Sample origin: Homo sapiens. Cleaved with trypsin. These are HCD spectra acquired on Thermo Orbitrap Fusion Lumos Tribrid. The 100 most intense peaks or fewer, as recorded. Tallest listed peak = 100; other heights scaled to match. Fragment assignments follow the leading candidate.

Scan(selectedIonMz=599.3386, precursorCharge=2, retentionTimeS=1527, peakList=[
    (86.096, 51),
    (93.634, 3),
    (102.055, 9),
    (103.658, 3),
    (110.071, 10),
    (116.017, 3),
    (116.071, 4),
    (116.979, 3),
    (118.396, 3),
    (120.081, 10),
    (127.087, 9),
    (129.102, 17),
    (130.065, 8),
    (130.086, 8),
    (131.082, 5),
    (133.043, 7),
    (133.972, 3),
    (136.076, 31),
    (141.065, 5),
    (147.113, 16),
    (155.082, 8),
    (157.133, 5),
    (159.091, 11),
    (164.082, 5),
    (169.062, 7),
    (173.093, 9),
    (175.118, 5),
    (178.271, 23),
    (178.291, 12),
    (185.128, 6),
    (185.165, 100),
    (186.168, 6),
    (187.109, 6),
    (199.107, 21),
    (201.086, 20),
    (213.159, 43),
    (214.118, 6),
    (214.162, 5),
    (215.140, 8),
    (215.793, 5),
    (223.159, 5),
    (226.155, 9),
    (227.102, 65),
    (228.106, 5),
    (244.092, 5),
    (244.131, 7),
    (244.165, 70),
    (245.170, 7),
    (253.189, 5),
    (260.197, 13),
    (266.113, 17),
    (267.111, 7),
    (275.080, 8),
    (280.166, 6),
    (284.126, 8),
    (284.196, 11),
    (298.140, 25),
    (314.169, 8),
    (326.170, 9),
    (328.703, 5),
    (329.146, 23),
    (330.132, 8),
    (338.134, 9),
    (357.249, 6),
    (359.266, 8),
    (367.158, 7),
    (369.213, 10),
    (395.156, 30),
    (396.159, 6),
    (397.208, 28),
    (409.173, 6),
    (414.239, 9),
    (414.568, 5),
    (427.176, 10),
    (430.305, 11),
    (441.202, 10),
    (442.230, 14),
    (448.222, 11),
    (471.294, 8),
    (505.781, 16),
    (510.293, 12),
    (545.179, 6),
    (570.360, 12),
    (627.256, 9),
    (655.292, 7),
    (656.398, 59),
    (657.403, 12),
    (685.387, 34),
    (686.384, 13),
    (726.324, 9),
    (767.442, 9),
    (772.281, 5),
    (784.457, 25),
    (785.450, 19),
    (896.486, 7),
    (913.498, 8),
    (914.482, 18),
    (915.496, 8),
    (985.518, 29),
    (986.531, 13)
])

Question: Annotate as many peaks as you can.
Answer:
| m/z | ion |
|---|---|
| 147.113 | y1 +K |
| 260.197 | y2 +L |
| 359.266 | y3 +V |
| 430.305 | y4 +A |
| 656.398 | y6 +PE |
| 328.703 | y6++ |
| 785.450 | y7 +E |
| 914.482 | y8 +E |
| 985.518 | y9 +A |
| 213.159 | b2 +VL |
| 284.196 | b3 +A |
| 129.102 | y1-H2O |
| 130.086 | y1-NH3 |
| 767.442 | y7-H2O |
| 896.486 | y8-H2O |
| 185.165 | a2 |
| 298.140 | int(PEA) |
| 314.169 | int(LAE) |
| 330.132 | int(AEE) |
| 397.208 | int(PEAV) |
| 510.293 | int(PEAVL) |
| 86.096 | imm(L/I) |
| 102.055 | imm(E) |
| 186.168 | a2 M+1 |
| 214.162 | b2 M+1 |
| 657.403 | y6 M+1 |

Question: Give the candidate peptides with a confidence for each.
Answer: VLAEEPEAVLK
Estimated confidence: confident
Close rivals: none close

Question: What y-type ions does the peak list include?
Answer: y1, y2, y3, y4, y6, y7, y8 and y9.

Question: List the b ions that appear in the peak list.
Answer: b2 and b3.

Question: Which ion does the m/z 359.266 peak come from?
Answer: That peak, m/z 359.266, is y3: the last 3 residues (VLK), charge 1+.

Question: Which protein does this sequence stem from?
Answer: Fatty acid synthase (FASN, P49327), residues 1856 to 1866.